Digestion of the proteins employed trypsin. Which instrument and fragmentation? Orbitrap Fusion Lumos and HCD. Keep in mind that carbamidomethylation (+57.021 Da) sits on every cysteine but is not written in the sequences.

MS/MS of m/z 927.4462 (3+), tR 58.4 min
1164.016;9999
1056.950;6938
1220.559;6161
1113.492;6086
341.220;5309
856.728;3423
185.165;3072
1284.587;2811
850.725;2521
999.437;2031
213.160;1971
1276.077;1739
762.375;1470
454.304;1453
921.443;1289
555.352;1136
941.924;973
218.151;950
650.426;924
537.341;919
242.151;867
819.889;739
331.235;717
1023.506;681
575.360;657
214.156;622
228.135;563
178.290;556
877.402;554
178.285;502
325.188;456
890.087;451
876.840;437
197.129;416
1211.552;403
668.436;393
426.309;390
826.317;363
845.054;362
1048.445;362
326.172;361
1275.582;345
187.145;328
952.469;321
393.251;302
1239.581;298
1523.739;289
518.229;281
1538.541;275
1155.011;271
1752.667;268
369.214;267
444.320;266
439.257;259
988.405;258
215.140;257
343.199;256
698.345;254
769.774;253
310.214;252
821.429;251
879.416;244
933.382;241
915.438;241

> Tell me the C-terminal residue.
That is lysine (K).

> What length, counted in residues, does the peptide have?
24 residues in total.

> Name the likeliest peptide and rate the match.
LVQLTIDDEDDQRTDAMMDMLLAK, probability 0.99

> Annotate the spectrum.
185.165 [a2], 187.145 [internal LT-CO], 197.129 [internal LT-H2O], 213.160 [b2], 214.156 [internal QL-CO], 215.140 [internal LT], 218.151 [y2], 228.135 [internal VQ], 242.151 [internal QL], 325.188 [internal QLT-H2O], 331.235 [y3], 341.220 [b3], 343.199 [internal QLT], 426.309 [y4-H2O], 444.320 [y4], 454.304 [b4], 537.341 [b5-H2O], 555.352 [b5], 575.360 [y5], 650.426 [b6-H2O], 668.436 [b6], 698.345 [y12^2+], 762.375 [y13^2+], 819.889 [y14^2+], 821.429 [y7], 856.728 [y22^3+], 877.402 [y15^2+], 879.416 [b15^2+], 921.443 [precursor-H2O^3+], 941.924 [y16^2+], 952.469 [y8], 999.437 [y17^2+], 1023.506 [y9], 1048.445 [y18-NH3^2+], 1056.950 [y18^2+], 1113.492 [y19^2+], 1155.011 [y20-H2O^2+], 1164.016 [y20^2+], 1211.552 [y21-H2O^2+], 1220.559 [y21^2+], 1239.581 [y11], 1275.582 [y22-H2O^2+], 1276.077 [y22-NH3^2+], 1284.587 [y22^2+], 1523.739 [y13]